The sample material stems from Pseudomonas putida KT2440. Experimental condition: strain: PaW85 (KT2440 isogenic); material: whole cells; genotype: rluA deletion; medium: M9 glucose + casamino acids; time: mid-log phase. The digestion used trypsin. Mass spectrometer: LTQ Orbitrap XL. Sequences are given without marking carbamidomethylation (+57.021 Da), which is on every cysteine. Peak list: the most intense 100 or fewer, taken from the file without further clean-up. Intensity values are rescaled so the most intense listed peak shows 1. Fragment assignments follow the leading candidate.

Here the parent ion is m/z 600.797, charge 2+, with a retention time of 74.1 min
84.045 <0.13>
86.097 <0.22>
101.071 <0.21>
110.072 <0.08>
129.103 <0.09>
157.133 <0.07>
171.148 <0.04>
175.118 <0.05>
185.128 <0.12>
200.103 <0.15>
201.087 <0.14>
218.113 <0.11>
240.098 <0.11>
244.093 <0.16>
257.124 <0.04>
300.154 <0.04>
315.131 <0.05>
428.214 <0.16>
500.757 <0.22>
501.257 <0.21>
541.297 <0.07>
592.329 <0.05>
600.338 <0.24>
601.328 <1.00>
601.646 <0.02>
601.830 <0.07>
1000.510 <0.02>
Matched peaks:
* 218.113 = y2 +QA
* 185.128 = b2 +LA
* 300.154 = b3 +D
* 428.214 = b4 +Q
* 541.297 = b5 +L
* 200.103 = y2-H2O
* 201.087 = y2-NH3
* 157.133 = a2
* 244.093 = internal DQ
* 257.124 = internal QQ
* 315.131 = internal ADQ
* 84.045 = Imm-Q-NH3
* 86.097 = Imm-L/I
* 101.071 = Imm-Q
Rank 1: LADQLADQQQA
Conf.: 99%
Cleavages seen: 5 of 10; Protein's organism: Pseudomonas putida